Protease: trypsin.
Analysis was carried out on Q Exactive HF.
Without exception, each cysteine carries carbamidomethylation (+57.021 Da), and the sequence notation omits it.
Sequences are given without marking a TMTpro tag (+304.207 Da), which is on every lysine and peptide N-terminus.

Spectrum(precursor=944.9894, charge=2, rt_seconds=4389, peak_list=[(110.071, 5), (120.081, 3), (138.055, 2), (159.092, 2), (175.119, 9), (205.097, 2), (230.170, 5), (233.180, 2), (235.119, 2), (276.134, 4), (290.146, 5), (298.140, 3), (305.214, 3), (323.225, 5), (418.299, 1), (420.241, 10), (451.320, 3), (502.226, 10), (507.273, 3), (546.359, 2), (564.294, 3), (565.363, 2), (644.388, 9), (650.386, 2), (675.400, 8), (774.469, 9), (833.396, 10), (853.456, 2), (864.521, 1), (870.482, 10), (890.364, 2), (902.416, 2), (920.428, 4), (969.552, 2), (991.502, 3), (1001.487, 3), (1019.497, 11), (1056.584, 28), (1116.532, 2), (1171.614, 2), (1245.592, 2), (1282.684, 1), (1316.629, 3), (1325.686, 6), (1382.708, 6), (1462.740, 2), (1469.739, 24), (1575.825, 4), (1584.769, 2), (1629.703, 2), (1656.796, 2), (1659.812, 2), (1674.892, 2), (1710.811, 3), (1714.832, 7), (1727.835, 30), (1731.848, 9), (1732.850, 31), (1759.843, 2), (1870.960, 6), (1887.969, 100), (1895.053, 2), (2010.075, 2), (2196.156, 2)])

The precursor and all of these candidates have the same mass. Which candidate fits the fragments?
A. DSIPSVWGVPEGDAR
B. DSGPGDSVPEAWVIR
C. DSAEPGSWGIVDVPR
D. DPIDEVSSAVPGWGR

Option B, DSGPGDSVPEAWVIR.

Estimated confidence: 99%
Marked peaks: [(175.119, "y1+"), (644.388, "y5+"), (870.482, "y7+"), (969.552, "y8+"), (1056.584, "y9+"), (1171.614, "y10+"), (1325.686, "y12+"), (1382.708, "y13+"), (1469.739, "y14+"), (420.241, "b1+"), (507.273, "b2+"), (564.294, "b3+"), (833.396, "b6+"), (920.428, "b7+"), (1019.497, "b8+"), (1245.592, "b10+"), (1316.629, "b11+"), (853.456, "y7-NH3+"), (902.416, "b7-H2O+"), (1001.487, "b8-H2O+"), (991.502, "a8+"), (298.140, "internal PEA"), (159.092, "immonium W"), (305.214, "whole tag")]
Apparently also in the isolation window: LQEVPHEGPM[Oxidation]CDLLWSDPDDR (3+), giving y2+ 290.146, y4+ 502.226, b2+ 546.359, b3+ 675.400, b4+ 774.469, y7+ 890.364, y9+ 1116.532